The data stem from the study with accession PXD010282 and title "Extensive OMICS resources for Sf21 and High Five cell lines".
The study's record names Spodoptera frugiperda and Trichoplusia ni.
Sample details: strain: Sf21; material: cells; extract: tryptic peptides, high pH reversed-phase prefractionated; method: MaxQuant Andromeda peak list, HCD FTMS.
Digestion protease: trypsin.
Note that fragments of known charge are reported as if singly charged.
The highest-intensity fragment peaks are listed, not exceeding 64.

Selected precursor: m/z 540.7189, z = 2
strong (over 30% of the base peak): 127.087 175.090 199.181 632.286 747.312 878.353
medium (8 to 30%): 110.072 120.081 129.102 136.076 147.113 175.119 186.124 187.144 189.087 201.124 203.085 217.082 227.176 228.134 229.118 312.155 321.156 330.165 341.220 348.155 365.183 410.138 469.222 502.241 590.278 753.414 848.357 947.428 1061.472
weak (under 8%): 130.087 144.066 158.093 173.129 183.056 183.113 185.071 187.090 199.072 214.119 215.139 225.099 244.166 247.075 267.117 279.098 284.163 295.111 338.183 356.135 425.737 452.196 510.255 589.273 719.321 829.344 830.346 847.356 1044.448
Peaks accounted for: 175.090 a2 | 632.286 y4 | 878.353 y6 | 747.312 y5 | 175.119 y1 | 136.076 Imm-Y | 203.085 b2 | 321.156 y2-NH3 | 410.138 int MDY | 469.222 y3 | 338.183 y2 | 158.093 y1-NH3 | 452.196 y3-NH3 | 185.071 b2-H2O
Peptide call: AMMDYMYR - secure
Mods: none
Bond coverage: 6 of 7
Residues whose order the peaks leave open: A1-M2